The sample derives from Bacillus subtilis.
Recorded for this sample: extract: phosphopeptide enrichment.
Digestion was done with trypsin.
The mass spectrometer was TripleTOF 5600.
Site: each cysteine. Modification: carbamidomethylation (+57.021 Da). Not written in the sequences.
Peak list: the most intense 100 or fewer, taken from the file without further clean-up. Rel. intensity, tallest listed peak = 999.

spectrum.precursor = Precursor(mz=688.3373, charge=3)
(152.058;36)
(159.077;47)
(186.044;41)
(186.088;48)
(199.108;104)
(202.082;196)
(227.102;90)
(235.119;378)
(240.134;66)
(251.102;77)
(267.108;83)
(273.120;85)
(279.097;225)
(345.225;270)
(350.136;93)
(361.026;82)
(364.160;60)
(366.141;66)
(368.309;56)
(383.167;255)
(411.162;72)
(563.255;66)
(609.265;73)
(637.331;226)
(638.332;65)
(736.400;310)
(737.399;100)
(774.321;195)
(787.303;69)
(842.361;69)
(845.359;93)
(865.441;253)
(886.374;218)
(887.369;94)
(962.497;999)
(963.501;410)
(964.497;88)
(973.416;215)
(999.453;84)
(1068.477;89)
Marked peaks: y3 (345.23), y5 (637.33), y6 (736.40), y7 (865.44), y8 (962.50), b4 (411.16), b7 (774.32), b8 (845.36), b9 (973.42), a4 (383.17), int. PE-CO (199.11), int. PE (227.10), int. HP (235.12), int. EH (267.11), int. EHP (364.16), int. PHEAQ (563.26), y5+i (638.33), y6+i (737.40), y8+i (963.50), y8+2i (964.50)
Putative peptide: GSEHPHEAQKPEVYELRG
Estimated confidence: confident, 99%
Competing matches: nothing close
Theoretical neutral mass: 2061.9868 Da
Mass error: +1.6 ppm
Explained intensity: 71%
Bonds covered: 9 of 17
Organism: Bacillus subtilis
Stretches of unproven order: G1-H4, P5-E7, Y14-E15, L16-G18